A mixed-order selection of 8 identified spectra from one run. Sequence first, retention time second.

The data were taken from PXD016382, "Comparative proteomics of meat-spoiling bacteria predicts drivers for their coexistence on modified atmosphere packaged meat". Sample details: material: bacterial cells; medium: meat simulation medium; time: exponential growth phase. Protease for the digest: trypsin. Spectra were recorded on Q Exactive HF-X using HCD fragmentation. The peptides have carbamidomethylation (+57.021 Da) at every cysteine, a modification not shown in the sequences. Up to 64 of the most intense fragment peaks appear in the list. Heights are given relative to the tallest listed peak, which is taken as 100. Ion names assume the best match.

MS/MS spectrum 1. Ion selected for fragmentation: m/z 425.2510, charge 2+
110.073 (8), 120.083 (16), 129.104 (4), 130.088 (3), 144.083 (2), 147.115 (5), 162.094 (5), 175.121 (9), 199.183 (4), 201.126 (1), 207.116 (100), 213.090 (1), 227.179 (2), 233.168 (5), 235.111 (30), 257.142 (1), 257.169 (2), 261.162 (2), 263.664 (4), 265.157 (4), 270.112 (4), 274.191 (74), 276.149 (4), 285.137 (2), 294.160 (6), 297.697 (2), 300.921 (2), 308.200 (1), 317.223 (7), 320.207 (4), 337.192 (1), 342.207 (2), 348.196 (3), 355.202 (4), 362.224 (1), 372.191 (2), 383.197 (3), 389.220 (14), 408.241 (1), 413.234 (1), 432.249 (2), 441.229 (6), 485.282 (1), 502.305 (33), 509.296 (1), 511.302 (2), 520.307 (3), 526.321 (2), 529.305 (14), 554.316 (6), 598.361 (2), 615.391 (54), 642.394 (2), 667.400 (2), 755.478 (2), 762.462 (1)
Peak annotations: 175.121 -> y1+ +R, 274.191 -> y2+ +V, 389.220 -> y3+ +D, 502.305 -> y4+ +L, 615.391 -> y5+ +I, 308.200 -> y5++, 762.462 -> y6+ +F, 235.111 -> b2+ +SF, 348.196 -> b3+ +I, 372.191 -> y3-NH3+, 485.282 -> y4-NH3+, 598.361 -> y5-NH3+, 207.116 -> a2+, 199.183 -> int(IL-CO), 227.179 -> int(IL), 233.168 -> int(FI-CO), 261.162 -> int(FI), 342.207 -> int(ILD), 120.083 -> F immonium
Call: SFILDVR
Confidence: 99%
Also possible: n/a
Elution time: 50.1 minutes

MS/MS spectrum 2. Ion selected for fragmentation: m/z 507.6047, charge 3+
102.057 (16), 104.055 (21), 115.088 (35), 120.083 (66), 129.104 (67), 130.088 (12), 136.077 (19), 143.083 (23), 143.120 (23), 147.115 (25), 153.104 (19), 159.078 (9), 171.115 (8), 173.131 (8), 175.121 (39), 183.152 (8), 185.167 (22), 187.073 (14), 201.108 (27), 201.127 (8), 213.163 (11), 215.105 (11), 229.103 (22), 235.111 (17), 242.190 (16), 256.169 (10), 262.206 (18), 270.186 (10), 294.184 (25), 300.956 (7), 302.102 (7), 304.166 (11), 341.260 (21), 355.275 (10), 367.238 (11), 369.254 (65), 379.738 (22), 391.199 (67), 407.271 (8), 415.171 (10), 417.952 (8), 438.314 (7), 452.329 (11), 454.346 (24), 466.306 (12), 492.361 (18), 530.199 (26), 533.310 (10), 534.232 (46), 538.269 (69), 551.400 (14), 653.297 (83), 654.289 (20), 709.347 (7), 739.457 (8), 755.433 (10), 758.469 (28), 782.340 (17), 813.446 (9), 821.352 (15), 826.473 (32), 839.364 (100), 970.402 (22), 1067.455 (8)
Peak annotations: 175.121 -> y1+ +R, 304.166 -> y2+ +E, 391.199 -> y3+ +S, 538.269 -> y4+ +F, 653.297 -> y5+ +D, 782.340 -> y6+ +E, 839.364 -> y7+ +G, 970.402 -> y8+ +M, 1067.455 -> y9+ +P, 534.232 -> y9++, 242.190 -> b2+ +IK, 355.275 -> b3+ +L, 454.346 -> b4+ +V, 551.400 -> b5+ +P, 739.457 -> b7+ +MG, 821.352 -> y7-H2O+, 159.078 -> int(GE-CO), 185.167 -> int(LV-CO), 187.073 -> int(GE), 201.108 -> int(PM-CO), 213.163 -> int(LV), 229.103 -> int(PM), 235.111 -> int(FS), 302.102 -> int(GED), 341.260 -> int(KLV), 415.171 -> int(PMGE), 438.314 -> int(KLVP), 530.199 -> int(PMGED), 102.057 -> E immonium, 104.055 -> M immonium, 120.083 -> F immonium
Call: IKLVPMGEDFSER
Confidence: 99%
Also possible: n/a
Elution time: 47.2 minutes

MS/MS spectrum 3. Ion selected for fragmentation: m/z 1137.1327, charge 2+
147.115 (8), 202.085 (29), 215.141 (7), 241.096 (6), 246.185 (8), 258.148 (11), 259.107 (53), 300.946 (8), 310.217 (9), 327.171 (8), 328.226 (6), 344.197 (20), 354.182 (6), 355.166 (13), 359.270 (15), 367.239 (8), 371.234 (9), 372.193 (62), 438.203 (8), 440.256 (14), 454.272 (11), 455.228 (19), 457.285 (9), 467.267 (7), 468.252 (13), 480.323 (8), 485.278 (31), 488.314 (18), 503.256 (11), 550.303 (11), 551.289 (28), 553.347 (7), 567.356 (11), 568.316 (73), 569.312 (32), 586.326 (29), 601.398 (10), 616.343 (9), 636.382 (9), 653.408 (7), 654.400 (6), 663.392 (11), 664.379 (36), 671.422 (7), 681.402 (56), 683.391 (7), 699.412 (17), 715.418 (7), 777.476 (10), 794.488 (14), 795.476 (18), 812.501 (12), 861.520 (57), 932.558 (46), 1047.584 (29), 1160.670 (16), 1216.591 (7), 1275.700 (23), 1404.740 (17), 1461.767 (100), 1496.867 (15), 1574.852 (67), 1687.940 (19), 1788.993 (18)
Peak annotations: 147.115 -> y1+ +K, 246.185 -> y2+ +V, 359.270 -> y3+ +L, 488.314 -> y4+ +E, 601.398 -> y5+ +L, 861.520 -> y7+ +PY, 932.558 -> y8+ +A, 1047.584 -> y9+ +D, 1160.670 -> y10+ +I, 1275.700 -> y11+ +D, 1404.740 -> y12+ +E, 1461.767 -> y13+ +G, 1574.852 -> y14+ +L, 1687.940 -> y15+ +I, 1788.993 -> y16+ +T, 202.085 -> b2+ +NS, 259.107 -> b3+ +G, 372.193 -> b4+ +L, 485.278 -> b5+ +L, 586.326 -> b6+ +T, 699.412 -> b7+ +I, 812.501 -> b8+ +L, 241.096 -> b3-H2O+, 354.182 -> b4-H2O+, 355.166 -> b4-NH3+, 467.267 -> b5-H2O+, 468.252 -> b5-NH3+, 568.316 -> b6-H2O+, 681.402 -> b7-H2O+, 794.488 -> b8-H2O+, 795.476 -> b8-NH3+, 344.197 -> a4+, 457.285 -> a5+, 671.422 -> a7+, 215.141 -> int(LT), 258.148 -> int(SGL), 310.217 -> int(LLT-H2O), 328.226 -> int(LLT), 371.234 -> int(SGLL), 503.256 -> int(PYLE), 616.343 -> int(PYLEL)
Call: NSGLLTILGEDIDAPYLELVK
Confidence: 99%
Also possible: n/a
Elution time: 69.3 minutes

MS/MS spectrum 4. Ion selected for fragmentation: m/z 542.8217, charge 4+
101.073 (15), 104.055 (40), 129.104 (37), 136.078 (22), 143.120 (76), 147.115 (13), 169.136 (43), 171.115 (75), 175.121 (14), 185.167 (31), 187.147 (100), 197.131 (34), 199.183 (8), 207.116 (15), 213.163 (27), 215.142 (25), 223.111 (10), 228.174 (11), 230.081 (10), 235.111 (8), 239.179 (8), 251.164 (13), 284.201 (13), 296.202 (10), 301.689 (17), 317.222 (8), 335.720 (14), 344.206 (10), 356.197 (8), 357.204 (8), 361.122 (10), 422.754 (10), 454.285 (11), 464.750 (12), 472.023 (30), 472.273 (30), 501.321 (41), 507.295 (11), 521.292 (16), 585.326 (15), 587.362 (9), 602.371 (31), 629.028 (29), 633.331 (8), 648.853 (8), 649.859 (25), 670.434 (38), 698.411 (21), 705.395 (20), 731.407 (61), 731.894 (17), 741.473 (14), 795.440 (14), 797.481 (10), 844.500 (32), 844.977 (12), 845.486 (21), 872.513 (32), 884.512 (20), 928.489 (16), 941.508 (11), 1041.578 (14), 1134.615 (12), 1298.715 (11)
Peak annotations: 175.121 -> y1+ +R, 501.321 -> y4+ +PTK, 251.164 -> y4++, 602.371 -> y5+ +T, 301.689 -> y5++, 731.407 -> y6+ +E, 844.500 -> y7+ +L, 422.754 -> y7++, 1298.715 -> y11+, 649.859 -> y11++, 795.440 -> y13++ +KY, 844.977 -> y14++ +V, 629.028 -> y16+++ +PV, 472.023 -> y16++++, 171.115 -> b2+ +AV, 284.201 -> b3+ +L, 357.204 -> y6-H2O++, 143.120 -> a2+, 296.202 -> int(PVV), 587.362 -> int(PVVKY), 136.078 -> Y immonium, 472.273 -> y16++++ 13C, 845.486 -> y14++ 13C
Call: AVLPVVKYPDEILETPTKR
Confidence: 99%
Also possible: n/a
Likely interfering peptide: MNNMSYSVLMHGLK/3 at m/z 542.27, with 147.115 -> y1+, 317.222 -> y3+, 454.285 -> y4+, 585.326 -> y5+, 698.411 -> y6+, 797.481 -> y7+, 884.512 -> y8+, 1134.615 -> y10+
Elution time: 50.6 minutes

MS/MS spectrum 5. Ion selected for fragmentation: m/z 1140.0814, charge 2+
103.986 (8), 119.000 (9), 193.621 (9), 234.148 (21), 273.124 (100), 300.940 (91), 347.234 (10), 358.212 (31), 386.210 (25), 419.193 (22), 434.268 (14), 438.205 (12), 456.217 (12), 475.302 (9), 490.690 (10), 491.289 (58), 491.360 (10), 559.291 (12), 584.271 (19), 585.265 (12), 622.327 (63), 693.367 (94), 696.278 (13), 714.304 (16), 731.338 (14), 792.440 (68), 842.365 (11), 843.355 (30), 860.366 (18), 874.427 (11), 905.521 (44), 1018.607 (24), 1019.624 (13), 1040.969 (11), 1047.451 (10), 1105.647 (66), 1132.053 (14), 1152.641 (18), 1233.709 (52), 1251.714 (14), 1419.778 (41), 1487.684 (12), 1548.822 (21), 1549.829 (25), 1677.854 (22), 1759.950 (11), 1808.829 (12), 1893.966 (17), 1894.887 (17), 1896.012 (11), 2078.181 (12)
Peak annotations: 234.148 -> y2+ +SK, 347.234 -> y3+ +L, 434.268 -> y4+ +S, 491.289 -> y5+ +G, 622.327 -> y6+ +M, 693.367 -> y7+ +A, 792.440 -> y8+ +V, 905.521 -> y9+ +I, 1018.607 -> y10+ +L, 1105.647 -> y11+ +S, 1233.709 -> y12+ +Q, 1419.778 -> y13+ +W, 1548.822 -> y14+ +E, 1677.854 -> y15+ +E, 1893.966 -> y17+ +SE, 273.124 -> b3+ +TGN, 386.210 -> b4+ +L, 731.338 -> b7+ +SEE, 860.366 -> b8+ +E, 1487.684 -> b13+, 456.217 -> b5-NH3+, 584.271 -> b6-H2O+, 585.265 -> b6-NH3+, 714.304 -> b7-NH3+, 842.365 -> b8-H2O+, 843.355 -> b8-NH3+, 358.212 -> a4+, 1549.829 -> y14+ 13C
Call: TGNLSEEEWQSLIVAMGSLSK
Confidence: 99%
Also possible: n/a
Elution time: 68.4 minutes

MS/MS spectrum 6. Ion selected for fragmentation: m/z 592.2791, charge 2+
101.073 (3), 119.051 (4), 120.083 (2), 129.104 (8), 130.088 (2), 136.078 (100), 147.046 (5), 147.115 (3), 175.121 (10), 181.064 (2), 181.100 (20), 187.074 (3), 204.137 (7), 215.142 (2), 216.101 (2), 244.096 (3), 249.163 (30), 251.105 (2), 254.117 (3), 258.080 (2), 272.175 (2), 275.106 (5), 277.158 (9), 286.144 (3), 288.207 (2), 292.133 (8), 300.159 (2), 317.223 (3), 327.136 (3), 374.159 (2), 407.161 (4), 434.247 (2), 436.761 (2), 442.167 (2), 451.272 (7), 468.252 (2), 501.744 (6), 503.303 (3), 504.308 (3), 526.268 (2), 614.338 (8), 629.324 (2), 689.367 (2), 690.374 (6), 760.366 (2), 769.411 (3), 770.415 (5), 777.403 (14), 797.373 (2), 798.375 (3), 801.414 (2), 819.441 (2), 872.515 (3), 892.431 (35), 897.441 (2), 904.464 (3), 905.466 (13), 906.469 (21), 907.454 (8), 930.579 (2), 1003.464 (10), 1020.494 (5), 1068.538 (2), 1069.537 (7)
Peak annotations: 175.121 -> y1+ +R, 288.207 -> y2+ +I, 451.272 -> y3+ +Y, 614.338 -> y4+ +Y, 777.403 -> y5+ +Y, 892.431 -> y6+ +D, 1020.494 -> y7+ +Q, 292.133 -> b2+ +YQ, 407.161 -> b3+ +D, 434.247 -> y3-NH3+, 1003.464 -> y7-NH3+, 501.744 -> y7-H2O++, 275.106 -> b2-NH3+, 216.101 -> int(QD-CO), 244.096 -> int(QD), 249.163 -> int(YI-CO), 277.158 -> int(YI), 327.136 -> int(YY), 442.167 -> int(DYY), 101.073 -> Q immonium, 136.078 -> Y immonium
Call: YQDYYYIR
Confidence: 85%
Also possible: none of these (15%)
Elution time: 41.3 minutes

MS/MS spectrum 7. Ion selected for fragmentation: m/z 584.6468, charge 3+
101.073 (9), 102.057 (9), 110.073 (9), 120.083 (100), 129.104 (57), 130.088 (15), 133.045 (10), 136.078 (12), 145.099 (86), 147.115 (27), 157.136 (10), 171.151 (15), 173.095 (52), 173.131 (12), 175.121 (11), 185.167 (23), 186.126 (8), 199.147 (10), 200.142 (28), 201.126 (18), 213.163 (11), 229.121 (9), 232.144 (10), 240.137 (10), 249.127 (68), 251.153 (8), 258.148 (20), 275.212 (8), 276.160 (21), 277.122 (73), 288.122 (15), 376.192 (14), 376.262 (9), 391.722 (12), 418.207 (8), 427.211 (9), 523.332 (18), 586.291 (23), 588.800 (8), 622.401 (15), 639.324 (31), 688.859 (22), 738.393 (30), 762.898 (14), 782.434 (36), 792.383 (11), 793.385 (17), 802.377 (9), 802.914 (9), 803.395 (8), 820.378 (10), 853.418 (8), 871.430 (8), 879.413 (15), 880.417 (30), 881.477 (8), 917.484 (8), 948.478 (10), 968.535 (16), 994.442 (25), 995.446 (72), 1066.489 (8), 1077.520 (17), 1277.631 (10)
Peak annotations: 147.115 -> y1+ +K, 275.212 -> y2+ +K, 376.262 -> y3+ +T, 523.332 -> y4+ +F, 622.401 -> y5+ +V, 782.434 -> y6+ +C, 391.722 -> y6++, 968.535 -> y8+ +SV, 762.898 -> y13++, 586.291 -> b5+, 871.430 -> b8+ +PTS, 129.104 -> y1-H2O+, 130.088 -> y1-NH3+, 853.418 -> b8-H2O+, 427.211 -> b8-H2O++, 200.142 -> a2+, 120.083 -> F immonium, 133.045 -> C(cam) immonium
Call: NLKDDPTSVCVFTKK
Confidence: 99%
Also possible: n/a
Likely interfering peptide: FEVVTVEKQETADEK/3 at m/z 584.64, with 276.160 -> y2+, 277.122 -> b2+, 376.192 -> b3+, 820.378 -> y7+, 948.478 -> y8+, 1077.520 -> y9+
Elution time: 37.1 minutes

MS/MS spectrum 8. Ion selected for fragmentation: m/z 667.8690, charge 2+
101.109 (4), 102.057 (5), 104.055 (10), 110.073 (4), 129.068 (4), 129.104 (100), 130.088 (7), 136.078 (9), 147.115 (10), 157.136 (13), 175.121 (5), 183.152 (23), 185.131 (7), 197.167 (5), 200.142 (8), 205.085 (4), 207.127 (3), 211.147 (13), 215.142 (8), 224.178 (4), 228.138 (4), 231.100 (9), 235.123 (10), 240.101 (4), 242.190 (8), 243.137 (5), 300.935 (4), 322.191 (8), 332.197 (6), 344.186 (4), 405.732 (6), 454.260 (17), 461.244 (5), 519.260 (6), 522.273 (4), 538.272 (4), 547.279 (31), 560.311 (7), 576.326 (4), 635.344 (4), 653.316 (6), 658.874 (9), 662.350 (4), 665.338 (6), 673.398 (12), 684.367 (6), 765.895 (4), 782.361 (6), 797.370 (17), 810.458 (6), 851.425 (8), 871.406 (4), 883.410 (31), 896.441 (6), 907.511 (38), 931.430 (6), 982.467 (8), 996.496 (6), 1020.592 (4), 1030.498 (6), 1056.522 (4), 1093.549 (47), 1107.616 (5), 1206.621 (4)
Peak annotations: 175.121 -> y1+ +R, 322.191 -> y2+ +F, 522.273 -> y4+ +AE, 653.316 -> y5+ +M, 782.361 -> y6+ +E, 883.410 -> y7+ +T, 996.496 -> y8+ +I, 1093.549 -> y9+ +P, 547.279 -> y9++, 242.190 -> b2+ +KL, 538.272 -> y9-H2O++, 224.178 -> b2-H2O+, 101.109 -> a1+, 344.186 -> int(ITE), 102.057 -> E immonium, 104.055 -> M immonium
Call: KLPITEMAEFR
Confidence: 99%
Also possible: n/a
Likely interfering peptide: KTEIYSEMLPHLVEGQK/3 at m/z 668.02, with 147.115 -> y1+, 332.197 -> y3+, 461.244 -> y4+, 560.311 -> y5+, 635.344 -> b5+, 673.398 -> y6+, 810.458 -> y7+, 851.425 -> b7+, 907.511 -> y8+, 982.467 -> b8+, 1020.592 -> y9+
Elution time: 47.9 minutes